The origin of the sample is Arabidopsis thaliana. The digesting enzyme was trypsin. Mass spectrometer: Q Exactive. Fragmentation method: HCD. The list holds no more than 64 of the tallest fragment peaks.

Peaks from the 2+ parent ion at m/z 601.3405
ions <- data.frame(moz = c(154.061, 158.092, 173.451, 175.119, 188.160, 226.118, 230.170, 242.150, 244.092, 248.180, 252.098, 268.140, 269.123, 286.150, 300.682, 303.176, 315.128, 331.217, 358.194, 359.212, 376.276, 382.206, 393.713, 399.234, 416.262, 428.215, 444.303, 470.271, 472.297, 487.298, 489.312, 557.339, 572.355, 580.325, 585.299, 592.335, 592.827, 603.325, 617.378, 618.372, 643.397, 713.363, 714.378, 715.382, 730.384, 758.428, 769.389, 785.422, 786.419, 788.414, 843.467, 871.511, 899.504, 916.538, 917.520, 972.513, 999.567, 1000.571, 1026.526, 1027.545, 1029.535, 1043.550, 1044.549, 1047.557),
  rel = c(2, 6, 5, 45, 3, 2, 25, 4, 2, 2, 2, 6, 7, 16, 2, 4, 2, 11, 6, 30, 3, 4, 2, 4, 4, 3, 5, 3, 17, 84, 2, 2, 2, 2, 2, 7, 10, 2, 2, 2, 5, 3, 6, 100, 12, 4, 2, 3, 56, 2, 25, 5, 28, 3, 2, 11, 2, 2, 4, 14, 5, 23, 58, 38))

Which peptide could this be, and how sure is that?
- (tmt)-EIQDALQR (near certain, 99%)

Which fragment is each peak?
y(1)-NH3 (158.092); y(1) (175.119); tag ion (230.170); internal IQ (242.150); internal QD (244.092); y(2)-NH3 (286.150); y(2) (303.176); internal QDA (315.128); a(1) (331.217); b(1) (359.212); y(3)-NH3 (399.234); y(3) (416.262); internal IQDA (428.215); a(2) (444.303); y(4)-NH3 (470.271); b(2) (472.297); y(4) (487.298); a(3) (572.355); y(5)-NH3 (585.299); p-H2O²⁺ (592.335); p-NH3²⁺ (592.827); y(6)-NH3 (713.363); b(4) (715.382); y(6) (730.384); a(5) (758.428); b(5)-NH3 (769.389); b(5) (786.419); y(7) (843.467); a(6) (871.511); b(6) (899.504)

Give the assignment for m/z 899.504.
m/z 899.504 is b(6): the first 6 residues (EIQDAL), charge 1+.